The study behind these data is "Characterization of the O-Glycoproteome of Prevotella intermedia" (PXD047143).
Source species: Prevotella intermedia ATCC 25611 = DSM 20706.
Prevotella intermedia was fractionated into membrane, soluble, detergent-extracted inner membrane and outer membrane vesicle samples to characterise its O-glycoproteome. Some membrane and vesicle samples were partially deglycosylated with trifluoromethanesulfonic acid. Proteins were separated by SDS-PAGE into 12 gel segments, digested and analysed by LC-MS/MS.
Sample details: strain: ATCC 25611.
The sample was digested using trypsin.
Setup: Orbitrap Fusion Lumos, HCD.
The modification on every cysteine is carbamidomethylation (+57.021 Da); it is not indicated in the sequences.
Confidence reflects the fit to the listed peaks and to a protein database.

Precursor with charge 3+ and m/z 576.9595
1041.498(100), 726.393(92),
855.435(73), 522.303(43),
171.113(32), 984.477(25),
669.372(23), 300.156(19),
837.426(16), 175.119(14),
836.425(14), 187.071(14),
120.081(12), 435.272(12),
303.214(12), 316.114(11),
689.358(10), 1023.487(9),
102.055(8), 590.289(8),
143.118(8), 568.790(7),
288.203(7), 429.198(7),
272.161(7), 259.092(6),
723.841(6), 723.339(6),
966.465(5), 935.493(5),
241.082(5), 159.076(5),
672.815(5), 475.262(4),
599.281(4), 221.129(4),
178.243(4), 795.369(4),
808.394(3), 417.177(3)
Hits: {"LGITFDM(ox)VFVDGDKR": 0.99}
PTMs: oxidation on M7 | Matched intensity: 23% | Cleavages seen: 12 of 14 | Measured neutral mass: 1727.857 Da | Order taken from the database: D6-M7, G12-D13
Marked peaks:
1041.498(100) "n/a", 726.393(92) "n/a",
855.435(73) "n/a", 522.303(43) "n/a",
171.113(32) "b2", 984.477(25) "n/a",
669.372(23) "n/a", 300.156(19) "n/a",
837.426(16) "n/a", 175.119(14) "y1",
836.425(14) "y7", 187.071(14) "n/a",
120.081(12) "imm(F)", 435.272(12) "n/a",
303.214(12) "y2", 316.114(11) "n/a",
689.358(10) "y6", 1023.487(9) "n/a",
102.055(8) "n/a", 590.289(8) "y5",
143.118(8) "a2", 568.790(7) "n/a",
288.203(7) "n/a", 429.198(7) "n/a",
272.161(7) "int GIT", 259.092(6) "n/a",
723.841(6) "y12++ 13C", 723.339(6) "y12++",
966.465(5) "n/a", 935.493(5) "y8",
241.082(5) "n/a", 159.076(5) "n/a",
672.815(5) "y11++", 475.262(4) "y4",
599.281(4) "y10++", 221.129(4) "n/a",
178.243(4) "n/a", 795.369(4) "n/a",
808.394(3) "y14++", 417.177(3) "n/a"
Looks chimeric with: LGEEGFSFLR/2 at m/z 577.80, with y2 288.203, b3 300.156, b4 429.198, y3 435.272, y4 522.303, y5 669.372, y6 726.393, y7 855.435, y8 984.477, y9 1041.498